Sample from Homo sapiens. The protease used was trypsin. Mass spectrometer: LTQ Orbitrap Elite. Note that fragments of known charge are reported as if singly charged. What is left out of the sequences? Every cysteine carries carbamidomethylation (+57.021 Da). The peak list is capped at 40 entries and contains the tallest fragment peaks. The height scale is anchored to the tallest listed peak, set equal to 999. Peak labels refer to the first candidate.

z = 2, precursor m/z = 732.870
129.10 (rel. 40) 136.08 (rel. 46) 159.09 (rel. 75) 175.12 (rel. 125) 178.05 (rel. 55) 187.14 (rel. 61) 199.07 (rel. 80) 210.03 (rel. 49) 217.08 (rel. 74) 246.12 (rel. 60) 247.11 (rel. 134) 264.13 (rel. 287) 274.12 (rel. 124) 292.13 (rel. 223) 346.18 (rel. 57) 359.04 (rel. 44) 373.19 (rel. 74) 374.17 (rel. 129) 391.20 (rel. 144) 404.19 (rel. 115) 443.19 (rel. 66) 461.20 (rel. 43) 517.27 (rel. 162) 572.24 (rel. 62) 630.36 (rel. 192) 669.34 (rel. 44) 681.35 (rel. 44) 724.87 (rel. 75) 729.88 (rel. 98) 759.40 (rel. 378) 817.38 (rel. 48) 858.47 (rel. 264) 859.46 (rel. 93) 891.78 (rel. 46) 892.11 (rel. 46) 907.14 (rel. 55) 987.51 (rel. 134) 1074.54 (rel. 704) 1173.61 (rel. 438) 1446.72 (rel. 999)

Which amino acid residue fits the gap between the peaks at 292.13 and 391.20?
A difference of 99.07 is observed; it matches valine (V), residue mass 99.07.

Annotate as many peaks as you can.
y1 +R at 175.12; y3 +ND at 404.19; y4 +I at 517.27; y5 +I at 630.36; y6 +E at 759.40; y7 +V at 858.47; y8 +E at 987.51; y9 +S at 1074.54; y10 +V at 1173.61; b2 +QY at 292.13; b3 +V at 391.20; b2-H2O at 274.12; b3-H2O at 373.19; b3-NH3 at 374.17; b4-NH3 at 461.20; b7-H2O at 817.38; a2 at 264.13; int SE-H2O at 199.07; int SE at 217.08; immonium Y at 136.08

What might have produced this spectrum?
QYVSEVEIINDR (0.99)

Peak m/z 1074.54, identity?
The signal at m/z 1074.54 corresponds to y9, namely the last 9 residues (SEVEIINDR), charge 1+.

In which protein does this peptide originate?
Protein LSM12 (LSM12, Q3MHD2), residues 61 to 72.

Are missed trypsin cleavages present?
None were missed.